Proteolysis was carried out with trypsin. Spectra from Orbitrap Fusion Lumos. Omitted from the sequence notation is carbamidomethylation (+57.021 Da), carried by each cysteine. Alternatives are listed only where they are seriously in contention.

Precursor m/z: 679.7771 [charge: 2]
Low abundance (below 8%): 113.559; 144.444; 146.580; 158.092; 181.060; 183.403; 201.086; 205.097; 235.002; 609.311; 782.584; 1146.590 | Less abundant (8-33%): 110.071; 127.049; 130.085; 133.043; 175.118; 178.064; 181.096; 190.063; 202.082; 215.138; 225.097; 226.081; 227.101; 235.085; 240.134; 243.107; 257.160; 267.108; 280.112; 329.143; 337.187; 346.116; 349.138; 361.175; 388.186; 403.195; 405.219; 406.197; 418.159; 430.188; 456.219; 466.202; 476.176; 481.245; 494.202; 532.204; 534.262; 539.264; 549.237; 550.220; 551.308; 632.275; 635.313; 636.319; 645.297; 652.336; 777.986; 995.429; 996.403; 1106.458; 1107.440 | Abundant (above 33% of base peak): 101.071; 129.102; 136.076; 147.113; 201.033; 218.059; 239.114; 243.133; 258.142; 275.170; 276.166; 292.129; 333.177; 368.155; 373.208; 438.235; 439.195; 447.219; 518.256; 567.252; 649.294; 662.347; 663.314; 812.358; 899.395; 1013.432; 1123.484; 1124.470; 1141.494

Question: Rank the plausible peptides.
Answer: GCQNSYMANGEK - very strong

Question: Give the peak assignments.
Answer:
* 101.07 = Imm-Q
* 129.10 = y1-H2O
* 130.09 = y1-NH3
* 133.04 = Imm-C(cam)
* 136.08 = Imm-Y
* 147.11 = y1
* 190.06 = a2
* 218.06 = b2
* 243.11 = internal ANG
* 258.14 = y2-H2O
* 333.18 = y3
* 346.12 = b3
* 430.19 = y4-NH3
* 447.22 = y4
* 518.26 = y5
* 632.28 = y6-NH3
* 649.29 = y6
* 812.36 = y7
* 899.40 = y8
* 995.43 = y9-H2O
* 996.40 = y9-NH3
* 1013.43 = y9
* 1123.48 = y10-H2O
* 1124.47 = y10-NH3
* 1141.49 = y10

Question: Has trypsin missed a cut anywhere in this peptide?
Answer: The peptide contains none.